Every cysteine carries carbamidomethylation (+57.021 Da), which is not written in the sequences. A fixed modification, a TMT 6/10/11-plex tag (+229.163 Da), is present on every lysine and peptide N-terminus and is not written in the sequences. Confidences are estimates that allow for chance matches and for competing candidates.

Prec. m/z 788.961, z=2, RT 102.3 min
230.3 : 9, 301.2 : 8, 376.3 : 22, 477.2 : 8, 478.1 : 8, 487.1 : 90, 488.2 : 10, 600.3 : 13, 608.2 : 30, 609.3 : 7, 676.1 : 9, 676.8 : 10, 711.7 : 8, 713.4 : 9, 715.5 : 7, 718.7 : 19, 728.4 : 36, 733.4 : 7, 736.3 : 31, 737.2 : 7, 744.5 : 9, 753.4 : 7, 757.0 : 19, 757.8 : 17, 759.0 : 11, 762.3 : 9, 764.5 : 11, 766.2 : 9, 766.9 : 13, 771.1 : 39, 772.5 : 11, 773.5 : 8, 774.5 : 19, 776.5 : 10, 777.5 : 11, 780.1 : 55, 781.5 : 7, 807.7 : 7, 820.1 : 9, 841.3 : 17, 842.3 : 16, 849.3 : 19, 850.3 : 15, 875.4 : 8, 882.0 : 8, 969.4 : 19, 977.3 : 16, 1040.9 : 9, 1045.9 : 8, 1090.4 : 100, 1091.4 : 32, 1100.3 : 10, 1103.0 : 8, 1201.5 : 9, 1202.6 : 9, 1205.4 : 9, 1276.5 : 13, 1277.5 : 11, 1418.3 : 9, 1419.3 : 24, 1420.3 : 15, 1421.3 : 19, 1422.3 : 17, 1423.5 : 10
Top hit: AADLQIQMTK
Est. probability: 99%
Monoisotopic mass: 1575.9060 Da
Explained intensity: 51%
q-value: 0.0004
Annotated peaks: y2+ 477.2, y3+ 608.2, y4+ 736.3, y5+ 849.3, y6+ 977.3, y7+ 1090.4, y8+ 1205.4, y9+ 1276.5, b3+ 487.1, b4+ 600.3, b5+ 728.4, b6+ 841.3, b7+ 969.4, b8+ 1100.3, b9+ 1201.5, precursor-H2O++ 780.1, b3+ isotope 488.2, y3+ isotope 609.3, y4+ isotope 737.2, y7+ isotope 1091.4, y9+ isotope 1277.5

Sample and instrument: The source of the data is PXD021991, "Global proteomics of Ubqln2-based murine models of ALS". Species in the dataset: Homo sapiens and Mus musculus. Digestion enzyme: trypsin. Note that fragmentation was by CID. MS2 resolution: low (0.5 m/z tolerance).